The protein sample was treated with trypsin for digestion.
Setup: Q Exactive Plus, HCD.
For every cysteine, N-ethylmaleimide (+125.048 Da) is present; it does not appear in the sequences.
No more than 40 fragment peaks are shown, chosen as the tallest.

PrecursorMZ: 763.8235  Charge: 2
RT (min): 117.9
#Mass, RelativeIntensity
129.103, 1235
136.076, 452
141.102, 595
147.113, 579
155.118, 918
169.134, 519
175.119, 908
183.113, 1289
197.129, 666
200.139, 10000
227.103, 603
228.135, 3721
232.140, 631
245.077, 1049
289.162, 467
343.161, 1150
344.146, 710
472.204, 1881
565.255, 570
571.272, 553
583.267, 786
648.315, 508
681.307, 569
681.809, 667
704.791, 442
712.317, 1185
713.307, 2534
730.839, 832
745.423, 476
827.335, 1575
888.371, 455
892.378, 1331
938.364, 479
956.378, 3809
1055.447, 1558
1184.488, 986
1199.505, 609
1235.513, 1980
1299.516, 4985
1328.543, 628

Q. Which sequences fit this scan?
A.
#1 NIDEVEDEFM[Oxidation]NR (99%)

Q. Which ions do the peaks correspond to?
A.
| m/z | ion |
|---|---|
| 175.119 | y1 |
| 200.139 | a2 |
| 228.135 | b2 |
| 245.077 | internal DE |
| 289.162 | y2 |
| 343.161 | b3 |
| 344.146 | internal DEV |
| 472.204 | b4 |
| 565.255 | y4-H2O |
| 571.272 | b5 |
| 583.267 | y4 |
| 648.315 | y5-CH4SO |
| 827.335 | y6 |
| 892.378 | y7-CH4SO |
| 938.364 | y7-H2O |
| 956.378 | y7 |
| 1055.447 | y8 |
| 1184.488 | y9 |
| 1235.513 | y10-CH4SO |
| 1299.516 | y10 |

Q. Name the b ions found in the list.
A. b2, b3, b4 and b5.

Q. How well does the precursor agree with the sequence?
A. The calculated m/z equals 763.8250; accordingly, the error equals -2.0 ppm.